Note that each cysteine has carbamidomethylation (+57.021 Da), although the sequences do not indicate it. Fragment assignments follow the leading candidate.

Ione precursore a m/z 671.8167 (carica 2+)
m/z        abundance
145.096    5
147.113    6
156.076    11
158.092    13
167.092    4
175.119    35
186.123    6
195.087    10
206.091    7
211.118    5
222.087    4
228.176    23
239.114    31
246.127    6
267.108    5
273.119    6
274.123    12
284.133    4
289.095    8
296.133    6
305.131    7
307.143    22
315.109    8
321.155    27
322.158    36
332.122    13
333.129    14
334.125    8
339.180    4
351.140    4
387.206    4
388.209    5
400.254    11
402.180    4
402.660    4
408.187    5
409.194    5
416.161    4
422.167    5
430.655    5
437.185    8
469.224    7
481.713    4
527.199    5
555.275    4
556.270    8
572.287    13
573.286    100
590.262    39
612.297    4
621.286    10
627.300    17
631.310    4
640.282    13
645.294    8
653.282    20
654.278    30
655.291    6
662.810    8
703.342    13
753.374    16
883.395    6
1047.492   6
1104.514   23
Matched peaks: 147.113 [y1]; 307.143 [y2]; 422.167 [y3]; 590.262 [y5]; 703.342 [y6]; 1047.492 [y9]; 1104.514 [y10]; 621.286 [y11^2]; 239.114 [b2]; 296.133 [b3]; 527.199 [b5]; 640.282 [b6]; 753.374 [b7]; 612.297 [y11-18^2]; 211.118 [a2]; 662.810 [precursor-18^2]; 289.095 [int GCA]; 402.180 [int GCAI]
Plausible peptides: {"THGCAILPADCK": "confident, 99%"}
Precursor mass error: +1.4 ppm; Backbone bonds with an ion: 9 of 11; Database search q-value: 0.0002; Observed mass: 1341.619 Da

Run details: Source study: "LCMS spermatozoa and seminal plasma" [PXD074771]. The biological material was derived from Equus caballus. Sample details: material: seminal plasma. The digestion used trypsin. Fragment spectra were generated by HCD and measured on Q Exactive HF.